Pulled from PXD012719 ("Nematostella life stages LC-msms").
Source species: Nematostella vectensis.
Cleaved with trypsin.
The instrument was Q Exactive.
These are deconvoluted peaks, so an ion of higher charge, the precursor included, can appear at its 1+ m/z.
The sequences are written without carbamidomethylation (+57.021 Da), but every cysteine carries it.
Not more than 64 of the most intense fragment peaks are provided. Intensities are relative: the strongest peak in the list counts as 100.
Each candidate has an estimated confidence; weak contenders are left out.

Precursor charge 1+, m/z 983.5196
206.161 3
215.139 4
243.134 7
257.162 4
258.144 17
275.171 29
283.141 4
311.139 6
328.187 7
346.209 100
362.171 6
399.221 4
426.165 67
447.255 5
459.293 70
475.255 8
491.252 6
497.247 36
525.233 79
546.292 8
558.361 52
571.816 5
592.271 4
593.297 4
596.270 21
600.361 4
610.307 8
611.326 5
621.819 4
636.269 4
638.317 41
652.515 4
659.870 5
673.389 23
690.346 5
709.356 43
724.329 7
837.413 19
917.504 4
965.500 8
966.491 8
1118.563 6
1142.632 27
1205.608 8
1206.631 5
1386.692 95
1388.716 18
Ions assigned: 275.171 [y2 +QK]; 346.209 [y3 +A]; 459.293 [y4 +I]; 558.361 [y5 +V]; 673.389 [y6 +D]; 311.139 [b2 +YF]; 426.165 [b3 +D]; 525.233 [b4 +V]; 638.317 [b5 +I]; 709.356 [b6 +A]; 837.413 [b7 +Q]; 257.162 [y2-18]; 283.141 [a2]; 965.500 [parent-18]; 966.491 [parent-17]; 328.187 [int DVI]; 362.171 [int FDV]; 399.221 [int DVIA]; 475.255 [int FDVI]
Top hit: YFDVIAQK
ID confidence: 99%
Could also be: none
PTMs: none
Formula: C47H70N10O13
Calculated monoisotopic mass: 982.5124 Da
Error: -0.1 ppm
Matched intensity: 64%
Bonds covered: 6 of 7
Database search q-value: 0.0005
Precursor neutral mass: 982.512 Da
Order taken from the database: Y1-F2